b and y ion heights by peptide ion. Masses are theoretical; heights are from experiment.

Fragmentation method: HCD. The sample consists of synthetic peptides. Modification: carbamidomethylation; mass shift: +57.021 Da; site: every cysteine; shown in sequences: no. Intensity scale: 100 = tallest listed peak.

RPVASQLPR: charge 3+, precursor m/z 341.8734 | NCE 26
136.589 5 y2^2
175.119 22 y1
193.132 2 y3^2
212.637 1 b4^2
254.161 22 b2
256.153 4 b5^2
257.161 2 y4^2
272.172 100 y2
300.677 2 y5^2
320.182 2 b6^2
336.195 3 y6^2
353.230 57 b3
385.256 70 y3
424.267 64 b4
511.299 22 b5
513.314 30 y4
600.346 20 y5
639.357 45 b6
671.383 3 y6

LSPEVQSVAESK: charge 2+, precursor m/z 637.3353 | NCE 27
201.123 5 b2
234.145 4 y2
434.225 2 y4
533.293 1 y5
537.277 100 y10^2
580.793 6 y11^2
620.325 4 y6
748.384 5 y7
847.452 7 y8
976.495 3 y9
1073.547 8 y10

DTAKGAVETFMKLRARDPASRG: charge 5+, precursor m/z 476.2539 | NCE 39
217.082 15 b2
232.140 2 y2
244.135 4 y5^2
319.172 2 y3
379.699 2 y7^2
409.574 4 y11^3
415.217 3 y8^2
453.254 19 y12^3
473.235 5 b5
487.262 100 y5
493.268 3 y9^2
502.277 28 y13^3
516.945 4 b14^3
535.960 52 y14^3
544.273 27 b6
549.810 2 y10^2
578.974 35 y15^3
611.997 6 y16^3
613.857 3 y11^2
643.341 7 b7
654.683 14 y18^3
679.378 4 y12^2
752.912 2 y13^2
772.384 2 b8
803.436 3 y14^2

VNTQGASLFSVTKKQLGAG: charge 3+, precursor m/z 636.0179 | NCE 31
147.076 1 y2
214.119 81 b2
287.171 3 y6^2
315.166 25 b3
494.793 2 y10^2
500.246 4 b5
571.283 3 b6
667.359 4 b13^2
668.385 20 y13^2
703.904 11 y14^2
732.414 100 y15^2
796.444 38 y16^2
846.968 78 y17^2
903.989 29 y18^2
988.579 8 y10
1335.763 5 y13
1463.822 4 y15

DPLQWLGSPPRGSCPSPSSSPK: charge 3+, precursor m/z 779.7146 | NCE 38
147.113 26 y1
213.087 49 b2
244.166 100 y2
326.171 42 b3
331.198 24 y3
418.230 8 y4
454.230 25 b4
505.262 4 y5
602.314 23 y6
640.309 9 b5
672.322 3 y13^2
689.346 4 y7
720.849 27 y14^2
753.393 3 b6
764.365 8 y15^2
786.399 8 y8
792.875 30 y16^2
849.417 17 y17^2
868.415 2 b16^2
942.457 12 y18^2
946.430 2 y9
1006.486 4 y19^2
1090.483 4 y11
1343.637 5 y13
1440.690 9 y14
1527.722 2 y15
1584.744 9 y16

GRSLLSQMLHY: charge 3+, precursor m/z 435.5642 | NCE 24
182.081 13 y1
264.169 17 b5^2
282.136 4 y4^2
301.162 4 b3
307.685 19 b6^2
319.140 38 y2
346.165 9 y5^2
371.714 6 b7^2
389.681 22 y6^2
414.246 98 b4
432.224 33 y3
527.330 100 b5
563.265 83 y4
614.362 27 b6
691.323 38 y5
742.421 24 b7
778.355 60 y6

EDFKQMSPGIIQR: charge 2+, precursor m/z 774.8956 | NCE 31
175.119 12 y1
245.077 20 b2
303.178 8 y2
392.145 8 b3
416.262 14 y3
520.240 6 b4
579.327 21 y10^2
586.367 5 y5
648.299 18 b5
652.861 22 y11^2
683.420 75 y6
710.374 4 y12^2
770.452 79 y7
779.339 8 b6
866.371 6 b7
901.492 96 y8
1029.551 100 y9
1133.530 2 b10
1157.646 9 y10
1246.614 2 b11